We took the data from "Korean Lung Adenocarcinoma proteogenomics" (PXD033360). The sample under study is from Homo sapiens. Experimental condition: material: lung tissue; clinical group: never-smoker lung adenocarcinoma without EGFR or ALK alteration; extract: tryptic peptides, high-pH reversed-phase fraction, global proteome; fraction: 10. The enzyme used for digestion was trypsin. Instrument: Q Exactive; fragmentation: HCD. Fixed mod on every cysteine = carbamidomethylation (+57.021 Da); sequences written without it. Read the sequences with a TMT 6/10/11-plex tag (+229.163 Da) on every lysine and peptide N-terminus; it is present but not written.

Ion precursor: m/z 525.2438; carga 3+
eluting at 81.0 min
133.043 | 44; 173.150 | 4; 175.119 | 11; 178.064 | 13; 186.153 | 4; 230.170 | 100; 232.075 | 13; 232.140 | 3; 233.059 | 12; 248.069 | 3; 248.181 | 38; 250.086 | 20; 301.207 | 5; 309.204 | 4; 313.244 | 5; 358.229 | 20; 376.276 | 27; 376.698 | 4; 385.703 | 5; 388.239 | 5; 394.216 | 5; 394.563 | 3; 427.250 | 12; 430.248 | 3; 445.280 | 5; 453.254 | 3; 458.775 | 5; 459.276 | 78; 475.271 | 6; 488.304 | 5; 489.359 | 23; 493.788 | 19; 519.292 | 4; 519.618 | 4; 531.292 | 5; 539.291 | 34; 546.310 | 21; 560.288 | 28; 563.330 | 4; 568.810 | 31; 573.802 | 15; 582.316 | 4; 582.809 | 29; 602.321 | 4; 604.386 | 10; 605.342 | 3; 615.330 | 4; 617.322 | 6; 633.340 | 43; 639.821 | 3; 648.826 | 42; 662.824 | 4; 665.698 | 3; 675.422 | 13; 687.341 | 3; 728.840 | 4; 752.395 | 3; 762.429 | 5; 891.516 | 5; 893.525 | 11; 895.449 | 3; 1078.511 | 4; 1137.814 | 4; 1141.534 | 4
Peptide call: GASDKCSCCA
Est. probability: 0.99
Cleavages seen: 6 of 9
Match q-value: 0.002
Organism: Homo sapiens
Annotated peaks: y2 250.086, b2 358.229, b4 560.288, b5^2 459.276, b6^2 539.291, b7^2 582.809, b8^2 662.824, y2-H2O 232.075, b3-H2O 427.250, b7-H2O^2 573.802, immonium C(cam) 133.043, whole tag 230.170